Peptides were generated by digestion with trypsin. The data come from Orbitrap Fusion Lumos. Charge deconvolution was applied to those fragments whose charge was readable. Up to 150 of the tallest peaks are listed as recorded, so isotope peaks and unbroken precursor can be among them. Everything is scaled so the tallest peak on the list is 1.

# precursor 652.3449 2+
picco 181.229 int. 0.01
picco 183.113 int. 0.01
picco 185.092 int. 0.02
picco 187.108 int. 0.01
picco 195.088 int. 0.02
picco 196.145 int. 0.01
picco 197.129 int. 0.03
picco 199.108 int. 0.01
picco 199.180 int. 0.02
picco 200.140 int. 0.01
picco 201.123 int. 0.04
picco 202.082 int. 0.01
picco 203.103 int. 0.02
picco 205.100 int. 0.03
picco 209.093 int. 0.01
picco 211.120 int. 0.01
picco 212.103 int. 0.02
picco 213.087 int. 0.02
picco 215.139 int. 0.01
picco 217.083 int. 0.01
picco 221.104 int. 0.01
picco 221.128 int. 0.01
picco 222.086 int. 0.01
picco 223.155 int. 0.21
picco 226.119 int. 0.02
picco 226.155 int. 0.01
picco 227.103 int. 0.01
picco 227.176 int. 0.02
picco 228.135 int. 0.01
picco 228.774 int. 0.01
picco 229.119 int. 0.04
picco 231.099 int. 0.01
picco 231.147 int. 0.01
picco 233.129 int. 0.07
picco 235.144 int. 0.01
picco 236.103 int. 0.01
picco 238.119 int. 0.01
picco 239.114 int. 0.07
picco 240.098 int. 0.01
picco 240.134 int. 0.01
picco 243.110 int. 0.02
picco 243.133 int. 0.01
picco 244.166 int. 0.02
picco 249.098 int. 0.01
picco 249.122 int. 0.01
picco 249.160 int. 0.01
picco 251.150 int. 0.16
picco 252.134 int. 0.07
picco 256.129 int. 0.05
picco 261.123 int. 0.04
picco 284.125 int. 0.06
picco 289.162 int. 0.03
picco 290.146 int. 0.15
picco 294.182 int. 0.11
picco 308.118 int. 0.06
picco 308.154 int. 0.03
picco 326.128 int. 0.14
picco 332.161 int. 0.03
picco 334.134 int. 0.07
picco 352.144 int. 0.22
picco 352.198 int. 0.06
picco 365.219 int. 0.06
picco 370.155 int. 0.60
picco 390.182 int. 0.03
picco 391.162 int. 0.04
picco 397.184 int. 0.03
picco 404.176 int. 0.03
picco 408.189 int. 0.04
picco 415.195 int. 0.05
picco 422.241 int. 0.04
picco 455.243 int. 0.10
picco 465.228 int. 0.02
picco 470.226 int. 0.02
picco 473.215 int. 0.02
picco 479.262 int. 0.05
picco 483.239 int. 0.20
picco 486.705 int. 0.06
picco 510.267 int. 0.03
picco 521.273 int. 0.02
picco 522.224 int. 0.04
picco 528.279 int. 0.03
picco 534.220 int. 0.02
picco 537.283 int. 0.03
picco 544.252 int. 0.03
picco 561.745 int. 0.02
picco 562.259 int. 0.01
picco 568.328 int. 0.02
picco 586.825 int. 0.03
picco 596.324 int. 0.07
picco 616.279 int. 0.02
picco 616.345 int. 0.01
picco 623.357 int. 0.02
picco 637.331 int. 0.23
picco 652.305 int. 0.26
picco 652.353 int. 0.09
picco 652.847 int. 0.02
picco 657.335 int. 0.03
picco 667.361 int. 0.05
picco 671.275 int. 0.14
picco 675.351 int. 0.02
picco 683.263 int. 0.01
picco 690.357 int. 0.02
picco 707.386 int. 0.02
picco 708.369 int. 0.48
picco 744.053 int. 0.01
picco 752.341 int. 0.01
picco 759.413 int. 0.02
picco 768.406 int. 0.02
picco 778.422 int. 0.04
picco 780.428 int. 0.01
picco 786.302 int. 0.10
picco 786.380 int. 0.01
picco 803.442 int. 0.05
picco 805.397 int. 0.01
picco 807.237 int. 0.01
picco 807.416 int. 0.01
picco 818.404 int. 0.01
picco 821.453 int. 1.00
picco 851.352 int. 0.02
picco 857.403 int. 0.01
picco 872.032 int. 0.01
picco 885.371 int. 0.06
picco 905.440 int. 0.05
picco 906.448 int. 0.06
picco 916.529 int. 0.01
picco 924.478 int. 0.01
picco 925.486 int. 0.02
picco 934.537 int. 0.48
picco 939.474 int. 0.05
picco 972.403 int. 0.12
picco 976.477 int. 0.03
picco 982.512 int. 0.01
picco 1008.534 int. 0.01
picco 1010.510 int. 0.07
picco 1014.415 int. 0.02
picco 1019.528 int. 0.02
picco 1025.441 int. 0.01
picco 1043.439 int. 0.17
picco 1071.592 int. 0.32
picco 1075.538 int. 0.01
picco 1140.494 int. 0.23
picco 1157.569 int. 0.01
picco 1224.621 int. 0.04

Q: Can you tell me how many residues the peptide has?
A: 13 residues in total.

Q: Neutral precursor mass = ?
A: Evaluating 2 × (m/z − 1.00728) gives 1302.675 Da.

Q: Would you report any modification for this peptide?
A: No modification to report.

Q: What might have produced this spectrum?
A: MTHIIATGGGAFK
Conf.: firm, 99%

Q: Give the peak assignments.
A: y9 821.453; b3 370.155; y10 934.537; y8 708.369; y11 1071.592; y7 637.331; b3-18 352.144; internal-HI-28 223.155; b4 483.239; internal-HI 251.150; y2 294.182; a4 455.243; b5 596.324; internal-TH 239.114; b11 1010.510; y3 365.219; internal-THI 352.198; y5 479.262; b6 667.361; b10 939.474; y9-18 803.442; y4 422.241; a2 205.100; y12^2+ 586.825; a5 568.328; b7 768.406; y8-18 690.357; internal-II-28 199.180; internal-II 227.176; internal-GGGA 243.110; b4-18 465.228; b12 1157.569; internal-TH-28 211.120; y10-18 916.529; b8-18 807.416; a11 982.512; internal-TH-18 221.104

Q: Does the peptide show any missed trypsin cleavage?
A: None present.

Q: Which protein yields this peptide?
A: Pantothenate kinase CAB1 (CAB1, Q04430), residues 73 to 85.